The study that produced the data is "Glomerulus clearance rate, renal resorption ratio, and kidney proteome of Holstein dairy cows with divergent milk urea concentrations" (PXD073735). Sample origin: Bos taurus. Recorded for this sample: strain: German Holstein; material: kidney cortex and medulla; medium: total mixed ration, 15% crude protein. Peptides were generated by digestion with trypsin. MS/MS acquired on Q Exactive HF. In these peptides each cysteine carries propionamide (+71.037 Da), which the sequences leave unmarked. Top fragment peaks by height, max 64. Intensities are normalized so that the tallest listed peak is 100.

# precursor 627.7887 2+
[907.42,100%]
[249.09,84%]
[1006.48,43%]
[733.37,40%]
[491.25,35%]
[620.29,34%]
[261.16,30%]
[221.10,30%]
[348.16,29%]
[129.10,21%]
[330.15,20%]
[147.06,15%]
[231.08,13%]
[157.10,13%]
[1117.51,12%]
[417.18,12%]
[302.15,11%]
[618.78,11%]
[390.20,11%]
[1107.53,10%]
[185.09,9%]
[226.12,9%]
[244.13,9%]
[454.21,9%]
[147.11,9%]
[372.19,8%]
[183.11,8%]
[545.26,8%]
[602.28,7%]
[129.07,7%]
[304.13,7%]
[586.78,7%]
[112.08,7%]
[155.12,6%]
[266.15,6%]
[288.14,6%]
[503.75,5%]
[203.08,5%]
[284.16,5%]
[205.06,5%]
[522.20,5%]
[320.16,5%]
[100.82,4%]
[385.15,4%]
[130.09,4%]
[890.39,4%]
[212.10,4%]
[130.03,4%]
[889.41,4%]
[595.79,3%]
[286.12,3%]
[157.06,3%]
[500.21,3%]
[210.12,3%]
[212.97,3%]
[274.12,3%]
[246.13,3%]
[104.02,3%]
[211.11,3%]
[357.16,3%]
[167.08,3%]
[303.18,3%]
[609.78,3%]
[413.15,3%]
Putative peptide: M(ox)TVCLETENK
Confidence in the match: 99%
Close rivals: none found
Mods: oxidation on M1 | Precursor error: -0.3 ppm | Matched intensity: 79% | Backbone bonds with an ion: 9 of 9 | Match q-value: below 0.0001 | Organism: Bos taurus | Observed mass: 1253.563 Da | Residues the ladder does not order: none
Interpreted peaks: {"147.11": "y1", "261.16": "y2", "390.20": "y3", "491.25": "y4", "620.29": "y5", "733.37": "y6", "907.42": "y7", "454.21": "y7²⁺", "1006.48": "y8", "503.75": "y8²⁺", "1107.53": "y9", "249.09": "b2", "348.16": "b3", "522.20": "b4", "129.10": "y1-H2O", "130.09": "y1-NH3", "244.13": "y2-NH3", "372.19": "y3-H2O", "602.28": "y5-H2O", "889.41": "y7-H2O", "890.39": "y7-NH3", "545.26": "y9-H2O²⁺", "185.09": "b2-CH4SO", "231.08": "b2-H2O", "284.16": "b3-CH4SO", "330.15": "b3-H2O", "221.10": "a2", "320.16": "a3", "595.79": "prec-CH4SO²⁺", "618.78": "prec-H2O²⁺", "246.13": "VC-CO internal", "274.12": "VC internal", "288.14": "CL internal", "417.18": "CLE internal"}